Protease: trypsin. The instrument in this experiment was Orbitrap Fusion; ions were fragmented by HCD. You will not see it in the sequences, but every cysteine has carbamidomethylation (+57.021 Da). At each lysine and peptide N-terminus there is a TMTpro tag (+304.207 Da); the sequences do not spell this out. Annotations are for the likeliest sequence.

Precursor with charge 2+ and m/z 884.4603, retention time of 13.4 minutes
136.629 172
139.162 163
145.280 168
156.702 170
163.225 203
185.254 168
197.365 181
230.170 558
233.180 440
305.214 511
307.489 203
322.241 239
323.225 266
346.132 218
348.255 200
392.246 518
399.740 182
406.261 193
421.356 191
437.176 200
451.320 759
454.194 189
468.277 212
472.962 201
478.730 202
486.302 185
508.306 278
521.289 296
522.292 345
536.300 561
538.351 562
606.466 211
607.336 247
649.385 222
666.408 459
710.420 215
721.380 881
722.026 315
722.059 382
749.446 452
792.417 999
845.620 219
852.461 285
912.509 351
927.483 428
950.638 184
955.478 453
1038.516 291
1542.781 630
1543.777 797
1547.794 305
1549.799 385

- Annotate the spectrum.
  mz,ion
451.32,y1 +K
538.35,y2 +S
666.41,y3 +Q
392.25,b1 +S
536.30,b3 +GS
607.34,b4 +A
721.38,b5 +N
792.42,b6 +A
955.48,b7 +Y
649.39,y3-NH3
749.45,y4-CH4SO
912.51,y5-CH4SO
1038.52,b8-CH4SO
508.31,a3
927.48,a7
852.46,parent-CH4SO^2
305.21,cleaved tag

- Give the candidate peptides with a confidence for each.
  SGSANAYM[+15.9949]QSK
How sure: 99%